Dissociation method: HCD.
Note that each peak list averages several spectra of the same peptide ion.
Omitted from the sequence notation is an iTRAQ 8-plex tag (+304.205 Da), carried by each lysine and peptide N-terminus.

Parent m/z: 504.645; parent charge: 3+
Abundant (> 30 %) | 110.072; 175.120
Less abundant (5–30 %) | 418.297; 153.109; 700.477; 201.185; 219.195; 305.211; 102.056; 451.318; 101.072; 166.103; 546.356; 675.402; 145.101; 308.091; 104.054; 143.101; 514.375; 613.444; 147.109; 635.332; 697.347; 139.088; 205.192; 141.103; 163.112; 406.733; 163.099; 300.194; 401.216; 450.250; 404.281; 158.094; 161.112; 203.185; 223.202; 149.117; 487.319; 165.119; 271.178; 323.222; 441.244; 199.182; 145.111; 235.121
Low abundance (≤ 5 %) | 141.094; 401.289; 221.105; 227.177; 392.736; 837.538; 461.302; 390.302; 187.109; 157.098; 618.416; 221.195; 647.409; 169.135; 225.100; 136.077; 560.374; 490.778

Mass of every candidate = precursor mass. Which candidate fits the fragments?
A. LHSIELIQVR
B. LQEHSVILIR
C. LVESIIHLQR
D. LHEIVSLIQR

B = LQEHSVILIR.

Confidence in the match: very high
Ion assignments: 175.120 y1; 401.289 y3; 514.375 y4; 613.444 y5; 700.477 y6; 837.538 y7; 418.297 b1; 546.356 b2; 675.402 b3; 406.733 b4++; 450.250 b5++; 158.094 y1-NH3; 271.178 y2-NH3; 441.244 b5-H2O++; 490.778 b6-H2O++; 390.302 a1; 647.409 a3; 187.109 internal-SV; 199.182 internal-IL-CO; 225.100 internal-HS; 227.177 internal-IL; 300.194 internal-SVI; 101.072 Imm-Q; 102.056 Imm-E; 110.072 Imm-H; 305.211 tag ion